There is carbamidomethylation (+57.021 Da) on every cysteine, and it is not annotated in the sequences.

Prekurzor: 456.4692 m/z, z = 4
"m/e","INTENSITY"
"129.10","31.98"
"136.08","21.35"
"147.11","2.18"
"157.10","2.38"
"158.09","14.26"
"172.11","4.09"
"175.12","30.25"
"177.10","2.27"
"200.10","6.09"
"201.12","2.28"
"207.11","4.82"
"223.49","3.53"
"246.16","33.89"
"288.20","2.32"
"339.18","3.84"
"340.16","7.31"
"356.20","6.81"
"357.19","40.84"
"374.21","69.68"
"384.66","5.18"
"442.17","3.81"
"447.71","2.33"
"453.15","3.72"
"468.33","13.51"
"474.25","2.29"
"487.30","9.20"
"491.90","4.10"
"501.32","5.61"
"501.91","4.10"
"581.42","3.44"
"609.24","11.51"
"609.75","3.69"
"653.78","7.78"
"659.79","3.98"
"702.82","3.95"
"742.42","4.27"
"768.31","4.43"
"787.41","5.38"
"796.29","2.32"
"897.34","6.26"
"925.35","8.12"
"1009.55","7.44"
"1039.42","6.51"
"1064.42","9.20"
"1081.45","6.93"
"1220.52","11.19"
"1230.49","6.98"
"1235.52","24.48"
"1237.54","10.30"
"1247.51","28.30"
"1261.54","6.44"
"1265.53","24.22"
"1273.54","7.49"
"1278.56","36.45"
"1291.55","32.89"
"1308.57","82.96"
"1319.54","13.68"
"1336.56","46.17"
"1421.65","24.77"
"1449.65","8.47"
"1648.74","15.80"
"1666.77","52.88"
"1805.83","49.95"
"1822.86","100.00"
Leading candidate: GVYAYGFERPSAIQAR plus a calcium ion in place of two protons (+37.947 Da), site not determined [90%]
Fragment ions: y1 175.12, y2 246.16, y3 374.21, y4 487.30, y7 742.42, y13+++ 501.91, y14 1666.77, b2 157.10, b8 925.35, b9 1081.45, b11 1265.53, b12 1336.56, b13 1449.65, b15 1648.74, y1-NH3 158.09, y3-H2O 356.20, y3-NH3 357.19, b9-NH3 1064.42, b11-H2O 1247.51, b12-NH3 1319.54, b12-H2O++ 659.79, a2 129.10, a8 897.34, a12 1308.57, a13 1421.65, p 1822.86, internal QA-CO 172.11, internal QA 200.10, imm(Y) 136.08

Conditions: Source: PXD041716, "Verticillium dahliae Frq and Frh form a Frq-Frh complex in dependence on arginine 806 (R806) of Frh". Species: Verticillium dahliae JR2. Conditions of this sample: strain: JR2; material: mycelium; medium: simulated xylem medium; time: 2 days; extract: GFP pull-down eluate. Enzymatic digestion was performed using trypsin. The instrument was Q Exactive HF. Fragment peaks have been charge-reduced to 1+ wherever their charge could be determined.